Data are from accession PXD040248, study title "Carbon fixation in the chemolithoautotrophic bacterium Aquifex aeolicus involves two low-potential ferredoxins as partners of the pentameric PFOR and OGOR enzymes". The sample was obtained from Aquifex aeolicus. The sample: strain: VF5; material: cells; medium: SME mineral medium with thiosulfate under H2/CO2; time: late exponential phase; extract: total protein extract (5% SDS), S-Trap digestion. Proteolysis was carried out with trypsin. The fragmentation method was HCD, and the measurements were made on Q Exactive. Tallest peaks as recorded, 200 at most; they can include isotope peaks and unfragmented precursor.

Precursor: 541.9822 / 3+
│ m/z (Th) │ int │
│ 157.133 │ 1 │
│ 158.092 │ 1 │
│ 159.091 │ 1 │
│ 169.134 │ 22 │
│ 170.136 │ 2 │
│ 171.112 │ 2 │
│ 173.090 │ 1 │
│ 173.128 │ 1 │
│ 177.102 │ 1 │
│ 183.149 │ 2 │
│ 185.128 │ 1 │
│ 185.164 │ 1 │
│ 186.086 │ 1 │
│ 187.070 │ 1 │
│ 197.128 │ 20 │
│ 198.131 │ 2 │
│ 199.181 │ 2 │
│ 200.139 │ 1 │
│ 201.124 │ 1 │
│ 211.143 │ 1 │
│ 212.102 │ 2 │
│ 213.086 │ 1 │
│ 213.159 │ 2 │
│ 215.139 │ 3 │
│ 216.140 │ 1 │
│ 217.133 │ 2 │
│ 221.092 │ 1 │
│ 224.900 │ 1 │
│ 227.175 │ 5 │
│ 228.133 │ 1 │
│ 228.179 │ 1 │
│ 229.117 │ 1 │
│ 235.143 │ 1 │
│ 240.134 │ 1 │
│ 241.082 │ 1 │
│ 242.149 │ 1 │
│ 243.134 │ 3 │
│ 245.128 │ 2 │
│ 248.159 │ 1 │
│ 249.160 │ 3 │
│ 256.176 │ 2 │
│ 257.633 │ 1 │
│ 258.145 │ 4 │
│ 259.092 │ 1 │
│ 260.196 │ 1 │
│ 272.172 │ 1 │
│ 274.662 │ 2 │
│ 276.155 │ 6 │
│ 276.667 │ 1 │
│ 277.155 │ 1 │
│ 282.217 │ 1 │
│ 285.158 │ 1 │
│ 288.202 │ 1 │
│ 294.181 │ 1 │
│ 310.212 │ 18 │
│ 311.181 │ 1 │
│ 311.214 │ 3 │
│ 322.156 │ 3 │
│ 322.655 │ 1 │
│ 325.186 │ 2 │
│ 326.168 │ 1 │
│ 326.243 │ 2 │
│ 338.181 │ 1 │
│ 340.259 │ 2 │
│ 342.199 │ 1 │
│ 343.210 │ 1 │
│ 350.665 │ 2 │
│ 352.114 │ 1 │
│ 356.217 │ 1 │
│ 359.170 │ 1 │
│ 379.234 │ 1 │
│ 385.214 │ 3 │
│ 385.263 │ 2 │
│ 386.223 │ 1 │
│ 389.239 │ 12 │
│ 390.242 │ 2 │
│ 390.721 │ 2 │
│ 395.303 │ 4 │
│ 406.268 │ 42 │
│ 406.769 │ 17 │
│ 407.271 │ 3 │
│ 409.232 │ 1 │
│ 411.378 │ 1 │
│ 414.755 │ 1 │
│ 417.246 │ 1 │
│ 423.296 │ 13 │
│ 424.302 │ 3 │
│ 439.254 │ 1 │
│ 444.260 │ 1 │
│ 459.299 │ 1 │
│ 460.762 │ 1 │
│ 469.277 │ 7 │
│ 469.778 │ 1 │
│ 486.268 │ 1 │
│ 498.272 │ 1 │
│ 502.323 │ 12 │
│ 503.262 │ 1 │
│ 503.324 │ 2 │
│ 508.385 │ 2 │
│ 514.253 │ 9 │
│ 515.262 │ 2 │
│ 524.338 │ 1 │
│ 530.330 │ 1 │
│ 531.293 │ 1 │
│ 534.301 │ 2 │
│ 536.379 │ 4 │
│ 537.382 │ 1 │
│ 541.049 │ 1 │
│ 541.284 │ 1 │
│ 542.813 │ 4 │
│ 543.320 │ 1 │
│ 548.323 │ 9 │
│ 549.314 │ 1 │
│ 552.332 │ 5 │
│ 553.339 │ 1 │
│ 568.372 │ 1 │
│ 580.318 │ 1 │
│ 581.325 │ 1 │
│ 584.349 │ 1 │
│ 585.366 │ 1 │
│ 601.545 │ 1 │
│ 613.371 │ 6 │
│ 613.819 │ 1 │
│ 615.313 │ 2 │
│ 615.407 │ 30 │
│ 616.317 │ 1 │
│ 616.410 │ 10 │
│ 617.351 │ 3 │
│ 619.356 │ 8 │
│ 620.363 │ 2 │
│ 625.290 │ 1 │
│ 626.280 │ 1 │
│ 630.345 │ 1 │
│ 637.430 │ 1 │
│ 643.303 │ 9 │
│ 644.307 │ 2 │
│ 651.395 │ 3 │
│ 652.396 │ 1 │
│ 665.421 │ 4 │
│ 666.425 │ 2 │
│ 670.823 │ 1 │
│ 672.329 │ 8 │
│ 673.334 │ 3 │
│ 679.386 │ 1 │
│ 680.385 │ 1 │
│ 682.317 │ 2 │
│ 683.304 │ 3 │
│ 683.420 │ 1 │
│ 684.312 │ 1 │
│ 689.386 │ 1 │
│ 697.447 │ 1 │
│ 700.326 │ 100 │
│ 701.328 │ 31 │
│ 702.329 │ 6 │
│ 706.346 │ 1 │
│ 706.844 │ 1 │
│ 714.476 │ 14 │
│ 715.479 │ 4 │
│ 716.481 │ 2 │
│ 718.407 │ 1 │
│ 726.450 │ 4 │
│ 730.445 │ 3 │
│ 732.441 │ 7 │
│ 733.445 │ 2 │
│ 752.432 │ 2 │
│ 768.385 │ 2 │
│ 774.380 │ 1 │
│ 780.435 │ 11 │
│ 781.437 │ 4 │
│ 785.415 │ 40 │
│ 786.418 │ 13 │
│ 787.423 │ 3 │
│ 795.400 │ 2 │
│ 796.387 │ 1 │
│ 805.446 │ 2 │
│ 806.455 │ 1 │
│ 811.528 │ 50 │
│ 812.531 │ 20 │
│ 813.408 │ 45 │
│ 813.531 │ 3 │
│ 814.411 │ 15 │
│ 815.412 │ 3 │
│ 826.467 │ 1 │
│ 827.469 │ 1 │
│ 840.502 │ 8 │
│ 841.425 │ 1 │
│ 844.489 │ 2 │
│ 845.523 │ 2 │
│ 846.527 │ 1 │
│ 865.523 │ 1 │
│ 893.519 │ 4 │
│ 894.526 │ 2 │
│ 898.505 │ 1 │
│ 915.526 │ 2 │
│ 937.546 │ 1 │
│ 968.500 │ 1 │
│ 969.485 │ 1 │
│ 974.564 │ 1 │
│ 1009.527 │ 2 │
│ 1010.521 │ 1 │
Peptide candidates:
1. RVEEEGLPVIILEK, probability 99%
Mods: none
Molecular formula: C73H126N18O23
Theoretical neutral mass: 1622.9243 Da
Mass error: +0.3 ppm
Intensity explained: 77%
Protein's organism: Aquifex aeolicus
Order taken from the database: R1-V2, E13-K14
Fragment annotation: internal PV-CO at 169.134; internal PV-CO 13C at 170.136; internal GL at 171.112; internal LP-CO at 183.149; internal VI-CO at 185.164; internal EG at 187.070; internal PV at 197.128; internal PV 13C at 198.131; internal II-CO at 199.181; internal VE-CO at 201.124; internal LP at 211.143; internal VI at 213.159; internal LE-CO at 215.139; internal LE-CO 13C at 216.140; internal II at 227.175; internal II 13C at 228.179; internal VE at 229.117; internal EE-H2O at 241.082; internal LE at 243.134; b2 at 256.176; b4++ at 257.633; y2-H2O at 258.145; internal EE at 259.092; y2 at 276.155; y2 13C at 277.155; internal LPV at 310.212; internal LPV 13C at 311.214; b5++ at 322.156; b5++ 13C at 322.655; internal VII at 326.243; internal IIL at 340.259; b6++ at 350.665; internal ILE at 356.217; y3 at 389.239; y3 13C at 390.242; y7++ at 406.268; y7++ 13C at 406.769; y7++ 13C2 at 407.271; internal LPVI at 423.296; internal LPVI 13C at 424.302; y4 at 502.323; y4 13C at 503.324; internal PVIIL at 536.379; internal PVIIL 13C at 537.382; a5 at 615.313; y5 at 615.407; a5 13C at 616.317; y5 13C at 616.410; b5-H2O at 625.290; b5-NH3 at 626.280; b5 at 643.303; b5 13C at 644.307; internal PVIILE at 665.421; internal PVIILE 13C at 666.425; a6 at 672.329; a6 13C at 673.334; b6-H2O at 682.317; b6-NH3 at 683.304; b6-NH3 13C at 684.312; y6-NH3 at 697.447; b6 at 700.326; b6 13C at 701.328; b6 13C2 at 702.329; y6 at 714.476; y6 13C at 715.479; y6 13C2 at 716.481; a7 at 785.415; a7 13C at 786.418; a7 13C2 at 787.423; b7-H2O at 795.400; b7-NH3 at 796.387; y7 at 811.528; y7 13C at 812.531; b7 at 813.408; y7 13C2 at 813.531; b7 13C at 814.411; b7 13C2 at 815.412; b9 at 1009.527; b9 13C at 1010.521